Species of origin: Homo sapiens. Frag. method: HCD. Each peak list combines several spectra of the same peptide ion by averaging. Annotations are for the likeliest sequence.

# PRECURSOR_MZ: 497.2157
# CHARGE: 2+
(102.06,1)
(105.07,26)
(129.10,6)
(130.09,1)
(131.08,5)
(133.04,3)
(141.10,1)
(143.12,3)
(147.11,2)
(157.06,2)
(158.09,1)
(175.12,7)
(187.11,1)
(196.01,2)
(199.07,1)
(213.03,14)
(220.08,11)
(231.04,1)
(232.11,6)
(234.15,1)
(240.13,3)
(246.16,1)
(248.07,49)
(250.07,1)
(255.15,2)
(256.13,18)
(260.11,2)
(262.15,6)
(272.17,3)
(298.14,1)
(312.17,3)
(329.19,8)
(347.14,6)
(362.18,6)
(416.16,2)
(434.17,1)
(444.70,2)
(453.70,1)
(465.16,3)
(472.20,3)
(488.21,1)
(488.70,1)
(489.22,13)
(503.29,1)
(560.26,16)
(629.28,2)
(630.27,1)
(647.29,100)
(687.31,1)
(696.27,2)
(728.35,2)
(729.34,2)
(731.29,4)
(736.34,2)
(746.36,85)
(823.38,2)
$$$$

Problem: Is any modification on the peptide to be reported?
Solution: Yes. On the peptide: carbamidomethylation on C2 and carbamidomethylation on C6.

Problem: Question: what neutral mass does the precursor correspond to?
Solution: It is 992.417 Da, since (m/z − 1.00728) × 2 gives that value.

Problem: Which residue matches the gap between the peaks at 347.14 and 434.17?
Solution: Gap 87.03: serine (S), residue mass 87.03.

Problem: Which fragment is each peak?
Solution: y1 +R 175.12, y2 +P 272.17, y3 +G 329.19, y4 +C(cam) 489.22, y5 +A 560.26, y6 +S 647.29, y7 +V 746.36, y8++ +C(cam) 453.70, b2 +SC(cam) 248.07, b3 +V 347.14, b4 +S 434.17, y1-NH3 158.09, y2-NH3 255.15, y3-NH3 312.17, y4-NH3 472.20, y6-H2O 629.28, y6-NH3 630.27, y7-H2O 728.35, y8-H2O++ 444.70, b4-H2O 416.16, a2 220.08, prec-H2O++ 488.21, prec-NH3++ 488.70, int. VS 187.11, int. C(cam)V-CO 232.11, int. C(cam)V 260.11, immonium C(cam) 133.04, y7-H2O M+1 729.34

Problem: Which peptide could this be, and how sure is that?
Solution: SC(cam)VSAC(cam)GPR (prob. 99%)

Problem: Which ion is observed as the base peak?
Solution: mz=647.29; ion=y6; description=the last 6 residues (SACGPR), charge 1+